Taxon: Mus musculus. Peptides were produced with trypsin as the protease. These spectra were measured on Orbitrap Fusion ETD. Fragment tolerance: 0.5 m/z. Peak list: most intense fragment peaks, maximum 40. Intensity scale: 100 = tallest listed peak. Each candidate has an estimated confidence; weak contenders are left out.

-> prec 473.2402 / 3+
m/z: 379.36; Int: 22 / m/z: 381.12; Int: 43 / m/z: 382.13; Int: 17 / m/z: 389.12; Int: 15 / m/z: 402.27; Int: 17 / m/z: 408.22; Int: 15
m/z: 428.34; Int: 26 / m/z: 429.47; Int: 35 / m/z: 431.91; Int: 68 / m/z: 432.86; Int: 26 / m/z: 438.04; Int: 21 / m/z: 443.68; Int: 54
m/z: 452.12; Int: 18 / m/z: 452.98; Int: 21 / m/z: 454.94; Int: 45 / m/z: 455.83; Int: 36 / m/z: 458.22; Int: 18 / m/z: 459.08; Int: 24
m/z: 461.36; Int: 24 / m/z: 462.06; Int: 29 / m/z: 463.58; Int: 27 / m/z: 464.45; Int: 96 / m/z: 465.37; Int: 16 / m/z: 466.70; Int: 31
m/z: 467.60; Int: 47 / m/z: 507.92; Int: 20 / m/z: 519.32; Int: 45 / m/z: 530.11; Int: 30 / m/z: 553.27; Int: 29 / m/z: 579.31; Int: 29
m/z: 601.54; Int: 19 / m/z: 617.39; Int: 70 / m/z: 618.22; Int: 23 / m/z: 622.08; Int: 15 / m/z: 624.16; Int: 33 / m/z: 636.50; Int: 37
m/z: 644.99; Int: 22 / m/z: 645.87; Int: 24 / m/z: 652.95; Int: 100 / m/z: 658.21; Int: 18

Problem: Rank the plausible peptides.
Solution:
  LAKHESQQDYAK - firm, 99%

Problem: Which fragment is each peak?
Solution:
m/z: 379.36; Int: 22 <unknown> / m/z: 381.12; Int: 43 <y3> / m/z: 382.13; Int: 17 <unknown> / m/z: 389.12; Int: 15 <unknown> / m/z: 402.27; Int: 17 <unknown> / m/z: 408.22; Int: 15 <unknown>
m/z: 428.34; Int: 26 <unknown> / m/z: 429.47; Int: 35 <unknown> / m/z: 431.91; Int: 68 <unknown> / m/z: 432.86; Int: 26 <unknown> / m/z: 438.04; Int: 21 <unknown> / m/z: 443.68; Int: 54 <unknown>
m/z: 452.12; Int: 18 <unknown> / m/z: 452.98; Int: 21 <unknown> / m/z: 454.94; Int: 45 <unknown> / m/z: 455.83; Int: 36 <unknown> / m/z: 458.22; Int: 18 <unknown> / m/z: 459.08; Int: 24 <unknown>
m/z: 461.36; Int: 24 <unknown> / m/z: 462.06; Int: 29 <unknown> / m/z: 463.58; Int: 27 <unknown> / m/z: 464.45; Int: 96 <unknown> / m/z: 465.37; Int: 16 <unknown> / m/z: 466.70; Int: 31 <unknown>
m/z: 467.60; Int: 47 <unknown> / m/z: 507.92; Int: 20 <unknown> / m/z: 519.32; Int: 45 <b9^2> / m/z: 530.11; Int: 30 <unknown> / m/z: 553.27; Int: 29 <y9^2> / m/z: 579.31; Int: 29 <b5>
m/z: 601.54; Int: 19 <unknown> / m/z: 617.39; Int: 70 <y10^2> / m/z: 618.22; Int: 23 <unknown> / m/z: 622.08; Int: 15 <unknown> / m/z: 624.16; Int: 33 <y5> / m/z: 636.50; Int: 37 <b11^2>
m/z: 644.99; Int: 22 <unknown> / m/z: 645.87; Int: 24 <unknown> / m/z: 652.95; Int: 100 <y11^2> / m/z: 658.21; Int: 18 <unknown>

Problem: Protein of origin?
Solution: Src substrate cortactin (Cttn, Q60598), residues 293 to 304.

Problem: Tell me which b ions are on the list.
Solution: b5, b9 and b11.

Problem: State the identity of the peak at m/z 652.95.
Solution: You are looking at y11^2 at m/z 652.95, which corresponds to the last 11 residues (AKHESQQDYAK), charge 2+.